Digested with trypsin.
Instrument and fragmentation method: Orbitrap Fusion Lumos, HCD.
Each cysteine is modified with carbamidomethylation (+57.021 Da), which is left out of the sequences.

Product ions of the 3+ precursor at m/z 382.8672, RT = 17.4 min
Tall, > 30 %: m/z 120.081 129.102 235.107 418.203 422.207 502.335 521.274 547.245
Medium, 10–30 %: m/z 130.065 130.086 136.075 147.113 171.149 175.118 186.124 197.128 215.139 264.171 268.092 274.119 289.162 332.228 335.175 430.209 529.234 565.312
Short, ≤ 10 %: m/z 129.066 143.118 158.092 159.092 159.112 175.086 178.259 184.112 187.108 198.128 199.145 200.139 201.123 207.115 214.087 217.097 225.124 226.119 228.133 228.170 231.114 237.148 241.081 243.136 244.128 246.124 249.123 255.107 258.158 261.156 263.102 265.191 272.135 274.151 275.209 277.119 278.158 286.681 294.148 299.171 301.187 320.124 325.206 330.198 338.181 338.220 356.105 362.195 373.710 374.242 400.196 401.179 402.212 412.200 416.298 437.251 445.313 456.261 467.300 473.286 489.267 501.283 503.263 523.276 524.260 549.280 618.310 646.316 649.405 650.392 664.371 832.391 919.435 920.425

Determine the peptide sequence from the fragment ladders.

Taking the precursor at m/z 382.8672 with its charge of 3+, we get a neutral mass of 1145.580 Da.

y-ion series, C-terminus onward, starting at 19.018 (water plus a proton):
y1 175.118: +156.100 = R
y2 289.162: +114.044 = N
y3 418.203: +129.041 = E
y4 547.245: +129.042 = E
y5 646.316: +99.071 = V
y6 832.391: +186.075 = W
y7 919.435: +87.044 = S
Delta mass, final y ion to intact peptide (MH+): 227.15 = maybe A + R, or K + V; order not shown

b series | from N-terminus | start H+ (1.007):
b2 228.170: +227.163 = maybe K + V; order not shown
b4 501.283: +273.113 = maybe C(+57.02) + L/I, or S + W; order not shown

Result: <227.163>SWVEENR, incomplete where a mass is shown.

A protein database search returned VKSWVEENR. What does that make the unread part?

VK weighs 227.163, for the gap of 227.163.
Calculated mass 1145.583 Da; observed 1145.580 Da.

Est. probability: 0.99
Interpreted peaks: {"175.118": "y1", "289.162": "y2", "418.203": "y3", "547.245": "y4", "646.316": "y5", "832.391": "y6", "919.435": "y7", "524.260": "y8++", "228.170": "b2", "501.283": "b4", "158.092": "y1-NH3", "272.135": "y2-NH3", "400.196": "y3-H2O", "401.179": "y3-NH3", "529.234": "y4-H2O", "473.286": "a4", "159.092": "immonium W"}